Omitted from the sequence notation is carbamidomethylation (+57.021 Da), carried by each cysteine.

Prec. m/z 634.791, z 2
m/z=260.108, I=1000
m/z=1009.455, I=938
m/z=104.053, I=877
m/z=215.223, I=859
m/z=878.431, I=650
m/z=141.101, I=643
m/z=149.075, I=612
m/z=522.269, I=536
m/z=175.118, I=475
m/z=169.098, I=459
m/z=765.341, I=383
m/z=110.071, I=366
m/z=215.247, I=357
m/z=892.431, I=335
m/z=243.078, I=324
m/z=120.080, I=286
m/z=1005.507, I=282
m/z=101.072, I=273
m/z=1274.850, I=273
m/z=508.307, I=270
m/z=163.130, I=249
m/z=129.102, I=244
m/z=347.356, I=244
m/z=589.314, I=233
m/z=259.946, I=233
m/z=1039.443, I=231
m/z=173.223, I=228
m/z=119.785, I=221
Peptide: MQMLQDEFAR
ID confidence: 99%
Also possible: none close
Elemental formula: C53H85N15O17S2
Calculated monoisotopic mass: 1267.5689 Da
Bond coverage: 5 of 9
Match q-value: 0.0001
Source protein: Mycothiol S-conjugate amidase (mca, P9WJN1)
Measured neutral mass: 1267.567 Da
Residues whose order the peaks leave open: M1-Q2, Q5-D6, E7-A9
Identified fragments: Imm-Q at 101.072; Imm-M at 104.053; Imm-F at 120.080; y1 at 175.118; b2-17 at 243.078; b2 at 260.108; y4 at 522.269; y6 at 765.341; y7 at 878.431; y8 at 1009.455

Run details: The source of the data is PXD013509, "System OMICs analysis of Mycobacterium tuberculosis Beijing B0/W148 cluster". Species: Mycobacterium tuberculosis. The digestion used trypsin. The data come from Q Exactive.